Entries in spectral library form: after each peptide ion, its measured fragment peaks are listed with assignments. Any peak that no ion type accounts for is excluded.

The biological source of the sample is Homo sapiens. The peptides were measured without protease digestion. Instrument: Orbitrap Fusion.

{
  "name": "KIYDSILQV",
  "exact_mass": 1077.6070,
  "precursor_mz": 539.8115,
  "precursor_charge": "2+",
  "msms": [[84.045, 1074, "Imm-Q-NH3"], [84.082, 1519, "Imm-K-NH3"], [86.097, 4368, "Imm-L/I"], [101.072, 1658, "Imm-Q"], [118.087, 1208, "y1"], [136.077, 1066, "Imm-Y"], [183.115, 556, "internal-SI-H2O"], [201.125, 253, "internal-SI"], [228.137, 1346, "y2-H2O"], [229.121, 1216, "y2-NH3"], [242.153, 768, "internal-LQ"], [246.148, 1398, "y2"], [342.206, 293, "y3-NH3"], [348.123, 379, "internal-YDS-H2O"], [359.233, 366, "y3"], [366.134, 279, "internal-YDS"], [405.255, 273, "b3"], [479.219, 359, "internal-IYDS"], [520.282, 595, "b4"], [589.304, 366, "b5-H2O"], [607.315, 613, "b5"], [692.406, 851, "a6"], [702.391, 820, "b6-H2O"], [720.401, 5322, "b6"], [805.490, 474, "a7"], [815.476, 374, "b7-H2O"], [833.486, 7437, "b7"], [961.547, 7661, "b8"], [1078.626, 10000, "precursor"]]
}
Match confidence: 0.99

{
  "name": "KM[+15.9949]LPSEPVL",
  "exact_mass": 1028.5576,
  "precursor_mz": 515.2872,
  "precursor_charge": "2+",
  "msms": [[84.044, 570, "Imm-E-H2O"], [84.080, 1553, "Imm-K-NH3"], [86.096, 3120, "Imm-L/I"], [102.055, 388, "Imm-E"], [132.101, 1674, "y1"], [169.133, 1270, "internal-PV-CO"], [197.128, 1075, "internal-PV"], [212.139, 222, "b2-CH4SO"], [227.102, 267, "internal-EP"], [276.137, 274, "b2"], [296.124, 487, "internal-PSE-H2O"], [314.134, 771, "internal-PSE"], [328.223, 2039, "y3"], [342.672, 308, "b6-H2O(2+)"], [389.221, 1128, "b3"], [427.219, 234, "internal-LPSE"], [506.279, 746, "precursor-H2O(2+)"], [573.307, 294, "b5"], [638.349, 740, "b6-CH4SO"], [641.350, 991, "y6"], [674.352, 539, "a6"], [684.336, 348, "b6-H2O"], [702.349, 10000, "b6"], [799.399, 4065, "b7"], [834.468, 314, "b8-CH4SO"], [870.474, 2059, "a8"], [898.470, 7959, "b8"], [1029.566, 5571, "precursor"]]
}
Match confidence: 0.99

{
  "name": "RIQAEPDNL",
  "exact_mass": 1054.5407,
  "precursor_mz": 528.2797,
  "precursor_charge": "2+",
  "msms": [[84.045, 2262, "Imm-E-H2O"], [86.097, 4646, "Imm-L/I"], [87.056, 662, "Imm-N"], [101.072, 1214, "Imm-Q"], [102.056, 639, "Imm-E"], [229.121, 1295, "y2-NH3"], [246.148, 1240, "y2"], [327.134, 590, "internal-PDN"], [398.256, 707, "b3"], [441.203, 582, "y4-NH3"], [441.298, 734, "a4"], [458.230, 2945, "y4"], [462.736, 602, "b8(2+)"], [469.294, 1082, "b4"], [570.343, 2599, "a5"], [598.339, 10000, "b5"], [810.419, 4762, "b7"], [907.434, 646, "b8-NH3"], [924.466, 1774, "b8"]]
}
Match confidence: 0.98